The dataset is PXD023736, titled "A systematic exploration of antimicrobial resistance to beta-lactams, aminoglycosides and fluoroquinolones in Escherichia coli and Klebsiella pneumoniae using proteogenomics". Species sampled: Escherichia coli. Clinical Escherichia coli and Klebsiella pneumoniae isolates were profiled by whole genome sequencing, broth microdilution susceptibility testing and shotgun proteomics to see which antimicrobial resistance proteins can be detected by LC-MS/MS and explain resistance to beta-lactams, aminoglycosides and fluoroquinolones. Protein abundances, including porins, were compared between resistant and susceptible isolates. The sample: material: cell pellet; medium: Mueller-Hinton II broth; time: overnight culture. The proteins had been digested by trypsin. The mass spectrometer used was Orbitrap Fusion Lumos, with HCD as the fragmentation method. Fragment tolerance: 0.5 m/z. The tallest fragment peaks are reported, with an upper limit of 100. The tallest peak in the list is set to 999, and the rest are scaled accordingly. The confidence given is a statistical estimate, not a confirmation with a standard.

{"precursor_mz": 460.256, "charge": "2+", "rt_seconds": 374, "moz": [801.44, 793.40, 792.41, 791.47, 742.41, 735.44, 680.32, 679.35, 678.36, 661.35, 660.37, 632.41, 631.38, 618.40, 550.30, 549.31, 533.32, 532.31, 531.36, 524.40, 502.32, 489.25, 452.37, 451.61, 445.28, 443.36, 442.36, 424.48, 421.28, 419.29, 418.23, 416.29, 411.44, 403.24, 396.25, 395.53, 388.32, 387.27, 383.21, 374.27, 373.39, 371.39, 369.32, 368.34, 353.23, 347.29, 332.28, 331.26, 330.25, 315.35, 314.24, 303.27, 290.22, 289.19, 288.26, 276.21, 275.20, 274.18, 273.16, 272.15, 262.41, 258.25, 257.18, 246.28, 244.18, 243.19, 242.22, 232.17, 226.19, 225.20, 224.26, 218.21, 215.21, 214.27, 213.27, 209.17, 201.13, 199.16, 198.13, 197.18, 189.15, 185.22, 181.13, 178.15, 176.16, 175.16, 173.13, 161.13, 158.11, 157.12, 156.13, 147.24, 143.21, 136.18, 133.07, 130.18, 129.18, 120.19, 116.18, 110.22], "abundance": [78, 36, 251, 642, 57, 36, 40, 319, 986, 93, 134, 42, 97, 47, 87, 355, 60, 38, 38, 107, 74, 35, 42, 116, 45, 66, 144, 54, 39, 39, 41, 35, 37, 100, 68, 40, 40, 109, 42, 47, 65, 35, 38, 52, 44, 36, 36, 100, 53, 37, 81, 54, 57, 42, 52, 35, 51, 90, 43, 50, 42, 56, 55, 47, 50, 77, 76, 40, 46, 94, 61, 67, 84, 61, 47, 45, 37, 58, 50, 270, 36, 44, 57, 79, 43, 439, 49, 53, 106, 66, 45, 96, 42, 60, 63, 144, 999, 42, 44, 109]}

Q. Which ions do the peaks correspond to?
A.
y1: 175.16
y2: 274.18
y3: 331.26
y5: 549.31
y6: 678.36
y7: 791.47
b2: 242.22
y1-18: 157.12
y1-17: 158.11
y2-17: 257.18
y3-17: 314.24
y4-17: 445.28
y6-18: 660.37
y7-18^2+: 387.27
b2-18: 224.26
b2-17: 225.20
b3-18: 353.23
a2: 214.27
p-18^2+: 451.61
y5 isotope: 550.30
y6 isotope: 679.35
y7 isotope: 792.41

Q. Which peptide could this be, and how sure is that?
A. {"KIESMGVR": 0.99}

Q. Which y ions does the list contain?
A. y1, y2, y3, y5, y6 and y7.

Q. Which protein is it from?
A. Nitrite reductase (NADH) large subunit (nirB, P08201), residues 196 to 203.

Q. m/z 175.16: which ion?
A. The signal at m/z 175.16 corresponds to y1, namely the last residue (R), charge 1+.

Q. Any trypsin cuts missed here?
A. 1, located after K1.